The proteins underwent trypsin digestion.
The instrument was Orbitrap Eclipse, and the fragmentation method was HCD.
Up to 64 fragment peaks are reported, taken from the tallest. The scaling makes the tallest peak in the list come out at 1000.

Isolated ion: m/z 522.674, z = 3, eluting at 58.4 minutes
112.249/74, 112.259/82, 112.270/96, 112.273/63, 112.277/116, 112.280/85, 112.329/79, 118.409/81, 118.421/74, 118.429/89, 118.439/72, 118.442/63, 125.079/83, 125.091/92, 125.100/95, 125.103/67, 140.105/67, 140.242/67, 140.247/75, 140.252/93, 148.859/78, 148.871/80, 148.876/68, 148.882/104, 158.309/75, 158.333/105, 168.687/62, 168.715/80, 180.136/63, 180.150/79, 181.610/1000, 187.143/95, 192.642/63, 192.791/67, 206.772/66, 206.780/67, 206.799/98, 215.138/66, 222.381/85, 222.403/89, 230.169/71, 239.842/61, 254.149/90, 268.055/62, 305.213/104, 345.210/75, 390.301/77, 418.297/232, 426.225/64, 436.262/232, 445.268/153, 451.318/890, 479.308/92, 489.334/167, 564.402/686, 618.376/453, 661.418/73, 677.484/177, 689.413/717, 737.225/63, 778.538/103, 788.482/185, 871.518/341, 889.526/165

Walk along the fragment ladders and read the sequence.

A precursor at m/z 522.674 with charge 3+ means a neutral mass of 1565.000 Da.

y ladder (C-terminus first), start = water + proton (19.018):
y1 451.318: +432.300 = K(+304.21)
y2 564.402: +113.084 = L/I
y3 677.484: +113.082 = L/I
y4 778.538: +101.054 = T
MH+ - last y ion: 787.47 = a stretch of undetermined residues

b ions: N-terminus first, starting mass one proton (1.007):
b1 418.297: +417.290 = L/I with the terminal +304.21
b2 489.334: +71.037 = A
b3 618.376: +129.042 = E
b4 689.413: +71.037 = A
b5 788.482: +99.069 = V
b6 889.526: +101.044 = T
Between the last b ion and the whole peptide (MH+ - H2O): 658.47 = a stretch of undetermined residues

Matched peptide: [+304.2071]-IAEAVTLIK[+304.2071]. Calculated mass: 1565.005 Da. Caveat: nothing in these steps tells L from I.

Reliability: 0.99
Ions assigned: 187.143 (internal-TL-28); 215.138 (internal-TL); 305.213 (cleaved tag); 390.301 (a1); 418.297 (b1); 451.318 (y1); 489.334 (b2); 564.402 (y2); 618.376 (b3); 661.418 (a4); 677.484 (y3); 689.413 (b4); 778.538 (y4); 788.482 (b5); 871.518 (b6-18); 889.526 (b6)